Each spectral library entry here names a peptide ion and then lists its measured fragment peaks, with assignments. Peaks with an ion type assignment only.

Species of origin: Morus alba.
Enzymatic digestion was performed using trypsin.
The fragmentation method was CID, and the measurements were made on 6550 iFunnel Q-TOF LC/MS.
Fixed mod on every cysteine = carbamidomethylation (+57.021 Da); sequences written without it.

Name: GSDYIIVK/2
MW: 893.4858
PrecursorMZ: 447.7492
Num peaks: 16
72.080 9 Imm-V
117.066 29 a2
136.077 10 Imm-Y
145.060 100 b2
147.114 31 y1
242.080 13 b3-H2O
246.180 29 y2
359.262 32 y3
375.728 14 y6++
419.242 24 y7++
438.738 23 prec-H2O++
439.243 31 prec-NH3++
472.348 16 y4
518.220 13 b5-H2O
635.404 13 y5
750.433 44 y6
Match confidence: 0.99

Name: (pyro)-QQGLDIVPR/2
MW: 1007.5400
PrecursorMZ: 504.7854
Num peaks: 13
70.064 21 Imm-P
86.095 28 Imm-L/I
175.119 13 y1
212.099 12 a2
272.169 100 y2
297.112 26 b3
371.237 58 y3
382.206 18 a4
410.200 16 b4
484.326 15 y4
495.767 14 prec-H2O++
525.224 19 b5
599.349 22 y5
Match confidence: 0.90